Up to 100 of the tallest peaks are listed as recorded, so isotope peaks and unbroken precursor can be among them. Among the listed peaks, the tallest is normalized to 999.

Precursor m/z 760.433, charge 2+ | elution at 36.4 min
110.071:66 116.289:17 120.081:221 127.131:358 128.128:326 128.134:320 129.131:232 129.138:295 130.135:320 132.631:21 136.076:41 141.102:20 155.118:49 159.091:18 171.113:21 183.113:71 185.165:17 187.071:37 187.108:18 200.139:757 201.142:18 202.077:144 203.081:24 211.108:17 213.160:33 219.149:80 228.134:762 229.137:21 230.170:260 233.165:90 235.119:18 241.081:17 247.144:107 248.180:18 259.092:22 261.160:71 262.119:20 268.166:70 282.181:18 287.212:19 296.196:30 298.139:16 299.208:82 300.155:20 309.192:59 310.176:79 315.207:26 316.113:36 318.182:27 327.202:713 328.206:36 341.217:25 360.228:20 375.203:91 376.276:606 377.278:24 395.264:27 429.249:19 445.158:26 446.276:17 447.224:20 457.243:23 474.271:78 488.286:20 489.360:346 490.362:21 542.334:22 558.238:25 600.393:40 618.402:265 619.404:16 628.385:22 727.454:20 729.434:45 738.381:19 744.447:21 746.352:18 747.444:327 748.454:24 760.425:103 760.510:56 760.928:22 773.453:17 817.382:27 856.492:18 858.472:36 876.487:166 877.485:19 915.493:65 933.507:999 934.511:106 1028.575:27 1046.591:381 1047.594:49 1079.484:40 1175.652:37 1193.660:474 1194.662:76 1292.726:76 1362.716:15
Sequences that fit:
1. NLVFLGEEEIK(+229.16) (prob. 0.99)
Modified residues: a TMT 6/10/11-plex tag on K11
Molecular formula: C67[13C]4H115N14[15N]O21
Calculated mass: 1518.8496 Da
Backbone bonds with an ion: 9 of 10
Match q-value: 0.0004
Measured neutral mass: 1518.851 Da
Labelled peaks: immonium F (120.081), reporter (127.131), reporter (128.128), reporter (128.134), reporter (129.131), reporter (129.138), reporter (130.135), int(LG) (171.113), int(LV-CO) (185.165), int(GE) (187.071), a_2 (200.139), a_2 13C (201.142), b_2-NH3 (211.108), int(LV) (213.160), int(VF-CO) (219.149), b_2 (228.134), b_2 13C (229.137), whole tag (230.170), int(FL-CO) (233.165), int(EE-H2O) (241.081), int(VF) (247.144), int(EE) (259.092), int(FL) (261.160), a_3 (299.208), int(LGE) (300.155), b_3-H2O (309.192), b_3-NH3 (310.176), int(GEE) (316.113), int(FLG) (318.182), b_3 (327.202), b_3 13C (328.206), int(LVF) (360.228), y_1 (376.276), y_1 13C (377.278), int(GEEE) (445.158), a_4 (446.276), int(FLGE) (447.224), b_4-NH3 (457.243), b_4 (474.271), y_2 (489.360), y_2 13C (490.362), y_3-H2O (600.393), y_3 (618.402), y_3 13C (619.404), y_4-H2O (729.434), y_4 (747.444), y_4 13C (748.454), y_5-H2O (858.472), y_5 (876.487), y_5 13C (877.485), y_6-H2O (915.493), y_6 (933.507), y_6 13C (934.511), y_7-H2O (1028.575), y_7 (1046.591), y_7 13C (1047.594), y_8-H2O (1175.652), y_8 (1193.660), y_8 13C (1194.662), y_9 (1292.726)

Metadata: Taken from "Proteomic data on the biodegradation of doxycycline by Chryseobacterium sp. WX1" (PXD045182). Source species: Chryseobacterium sp. P567. Peptides were produced with trypsin as the protease. Note that the data were acquired on Orbitrap Exploris 480 with HCD fragmentation.